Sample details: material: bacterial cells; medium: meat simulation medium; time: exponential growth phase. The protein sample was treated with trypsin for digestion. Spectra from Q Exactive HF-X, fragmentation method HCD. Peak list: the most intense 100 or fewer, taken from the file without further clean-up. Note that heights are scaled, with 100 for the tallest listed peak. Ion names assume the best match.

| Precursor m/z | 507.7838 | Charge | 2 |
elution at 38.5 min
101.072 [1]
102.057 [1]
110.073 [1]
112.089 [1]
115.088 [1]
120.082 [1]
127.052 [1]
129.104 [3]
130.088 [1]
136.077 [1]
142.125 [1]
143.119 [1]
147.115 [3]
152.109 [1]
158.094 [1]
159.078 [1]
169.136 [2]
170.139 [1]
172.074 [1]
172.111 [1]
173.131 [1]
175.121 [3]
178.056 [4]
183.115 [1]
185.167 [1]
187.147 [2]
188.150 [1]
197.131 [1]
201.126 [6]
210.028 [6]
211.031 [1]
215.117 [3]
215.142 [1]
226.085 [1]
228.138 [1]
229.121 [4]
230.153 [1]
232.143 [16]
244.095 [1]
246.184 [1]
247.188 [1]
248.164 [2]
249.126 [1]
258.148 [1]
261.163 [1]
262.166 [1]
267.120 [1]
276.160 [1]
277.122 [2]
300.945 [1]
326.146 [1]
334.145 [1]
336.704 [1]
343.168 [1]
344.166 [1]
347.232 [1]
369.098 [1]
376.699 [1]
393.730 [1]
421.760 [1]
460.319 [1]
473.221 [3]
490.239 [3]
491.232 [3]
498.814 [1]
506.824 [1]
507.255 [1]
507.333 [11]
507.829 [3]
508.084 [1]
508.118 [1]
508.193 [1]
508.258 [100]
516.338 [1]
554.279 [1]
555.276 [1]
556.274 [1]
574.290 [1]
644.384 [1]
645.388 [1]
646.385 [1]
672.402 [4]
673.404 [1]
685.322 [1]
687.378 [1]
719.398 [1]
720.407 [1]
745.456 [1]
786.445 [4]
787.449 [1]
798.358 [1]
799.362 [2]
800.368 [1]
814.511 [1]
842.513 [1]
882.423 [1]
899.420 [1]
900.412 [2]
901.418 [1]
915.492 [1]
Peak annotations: 147.115 y1, 347.232 y3, 460.319 y4, 672.402 y6, 336.704 y6^2, 786.445 y7, 393.730 y7^2, 915.492 y8, 229.121 b2, 343.168 b3, 129.104 y1-H2O, 130.088 y1-NH3, 201.126 a2, 102.057 Imm-E, 673.404 y6 isotope, 787.449 y7 isotope
Assignment: VENPDISLK
Conf.: confident
Modifications: none; Elemental formula: C44H75N11O16; Theoretical neutral mass: 1013.5393 Da; Error: +13.5 ppm; Explained intensity: 13%; Cleavages seen: 6 of 8; Protein: Probable cell division protein WhiA (whiA, A0AAW9JU02); Location: 268-276; Organism: Carnobacterium maltaromaticum; Measured neutral mass: 1013.553 Da